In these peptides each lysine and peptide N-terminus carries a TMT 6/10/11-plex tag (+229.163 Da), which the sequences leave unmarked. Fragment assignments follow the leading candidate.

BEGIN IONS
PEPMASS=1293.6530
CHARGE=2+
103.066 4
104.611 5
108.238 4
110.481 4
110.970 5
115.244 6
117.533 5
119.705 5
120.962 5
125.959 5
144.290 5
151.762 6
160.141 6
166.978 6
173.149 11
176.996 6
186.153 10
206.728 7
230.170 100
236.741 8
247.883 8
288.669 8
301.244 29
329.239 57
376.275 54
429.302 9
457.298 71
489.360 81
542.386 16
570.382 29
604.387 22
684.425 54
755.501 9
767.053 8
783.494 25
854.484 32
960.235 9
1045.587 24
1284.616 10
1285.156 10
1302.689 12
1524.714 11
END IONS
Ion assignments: intact tag 230.170 | a1 301.244 | b1 329.239 | y1 376.275 | a2 429.302 | b2 457.298 | y2 489.360 | a3 542.386 | b3 570.382 | y3 604.387 | b4 684.425 | a5 755.501 | b5 783.494 | y5 854.484 | b7 1045.587 | y9 1284.616 | b9 1302.689
Peptide call: VQLNVFDEQGEEDSYDLK
Chance of being right: 0.99
Chemical formula: C108[13C]8H178N24[15N]2O40
Calculated mass: 2585.2903 Da
Mass error: +0.5 ppm
Matched intensity: 79%
Bond coverage: 11 of 17
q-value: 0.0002
Species: Canis lupus
Order taken from the database: F6-D7, E8-Q9, G10-D13, S14-Y15

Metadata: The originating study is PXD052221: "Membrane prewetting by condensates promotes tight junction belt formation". The sample is from Canis lupus familiaris. Recorded for this sample: strain: MDCK-II. Cleavage enzyme: trypsin. The instrument was Orbitrap Fusion Lumos.